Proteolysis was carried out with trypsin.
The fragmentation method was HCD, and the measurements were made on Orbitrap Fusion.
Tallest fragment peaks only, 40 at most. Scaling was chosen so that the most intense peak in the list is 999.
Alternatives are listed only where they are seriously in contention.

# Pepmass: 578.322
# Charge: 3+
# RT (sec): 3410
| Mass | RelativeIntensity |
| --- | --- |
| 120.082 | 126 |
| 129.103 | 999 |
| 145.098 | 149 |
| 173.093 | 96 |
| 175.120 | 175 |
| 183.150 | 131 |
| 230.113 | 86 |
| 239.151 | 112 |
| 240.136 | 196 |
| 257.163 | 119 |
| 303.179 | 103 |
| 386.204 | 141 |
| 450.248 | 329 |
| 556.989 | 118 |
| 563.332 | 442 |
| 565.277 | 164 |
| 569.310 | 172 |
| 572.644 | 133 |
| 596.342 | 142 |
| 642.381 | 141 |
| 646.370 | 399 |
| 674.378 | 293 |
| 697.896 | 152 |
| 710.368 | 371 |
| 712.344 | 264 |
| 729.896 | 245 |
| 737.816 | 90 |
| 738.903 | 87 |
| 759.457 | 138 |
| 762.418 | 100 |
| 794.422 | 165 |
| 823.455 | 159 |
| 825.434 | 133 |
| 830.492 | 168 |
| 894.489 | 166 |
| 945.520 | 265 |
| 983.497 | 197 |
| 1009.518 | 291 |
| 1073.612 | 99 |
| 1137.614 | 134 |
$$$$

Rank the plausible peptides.
KQEPIKDALM[Oxidation]LFQR 0.99

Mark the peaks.
F immonium	120.082
y1	175.120
b2-H2O	239.151
b2-NH3	240.136
b2	257.163
y2	303.179
b3	386.204
y3	450.248
precursor-CH4SO^3	556.989
y4	563.332
y9^2	569.310
precursor-NH3^3	572.644
b5	596.342
y11-CH4SO^2	642.381
y5-CH4SO	646.370
y11^2	674.378
y5	710.368
y12-H2O^2	729.896
y12^2	738.903
y6-CH4SO	759.457
y13-NH3^2	794.422
y6	823.455
y7-CH4SO	830.492
y7	894.489
y8-CH4SO	945.520
y8	1009.518
y9-CH4SO	1073.612
y9	1137.614
Probable second peptide in the scan: TAGTLFGEGFR (2+, m/z 578.30): b2 173.093, b3 230.113, y5 565.277, y6 712.344, y7 825.434, y9 983.497